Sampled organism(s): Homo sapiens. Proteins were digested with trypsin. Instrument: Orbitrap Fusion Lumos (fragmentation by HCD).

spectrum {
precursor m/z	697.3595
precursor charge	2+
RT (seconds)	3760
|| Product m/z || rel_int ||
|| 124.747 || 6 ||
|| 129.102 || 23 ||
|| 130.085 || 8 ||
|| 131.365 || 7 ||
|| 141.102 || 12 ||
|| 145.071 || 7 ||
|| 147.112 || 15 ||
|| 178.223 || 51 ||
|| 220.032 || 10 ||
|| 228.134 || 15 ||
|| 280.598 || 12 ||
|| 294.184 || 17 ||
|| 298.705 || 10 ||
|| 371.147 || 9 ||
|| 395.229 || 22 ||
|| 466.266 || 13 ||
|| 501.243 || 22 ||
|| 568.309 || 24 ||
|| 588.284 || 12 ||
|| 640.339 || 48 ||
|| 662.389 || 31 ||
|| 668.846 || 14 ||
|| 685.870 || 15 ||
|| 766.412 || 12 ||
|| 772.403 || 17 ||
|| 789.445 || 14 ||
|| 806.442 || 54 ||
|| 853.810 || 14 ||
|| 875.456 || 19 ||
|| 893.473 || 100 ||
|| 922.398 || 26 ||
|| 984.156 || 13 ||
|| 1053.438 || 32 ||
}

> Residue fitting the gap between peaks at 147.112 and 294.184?
Subtraction gives 147.072, which matches the residue mass of phenylalanine (F) (147.068).

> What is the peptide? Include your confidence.
[-17.0265]-QFK[+114.0429]SGSPVATFK
Confidence: 0.99

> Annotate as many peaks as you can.
- 893.473: y9
- 806.442: y8
- 662.389: y6
- 568.309: y10^2
- 129.102: y1-H2O
- 501.243: b3
- 395.229: y3
- 875.456: y9-H2O
- 294.184: y2
- 147.112: y1
- 466.266: y4
- 588.284: b4
- 130.085: y1-NH3

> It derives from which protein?
Glutamate-rich WD repeat-containing protein 1 (GRWD1, Q9BQ67), residues 339 to 350.

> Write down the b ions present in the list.
b3 and b4.

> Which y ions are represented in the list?
y1, y2, y3, y4, y6, y8, y9 and y10.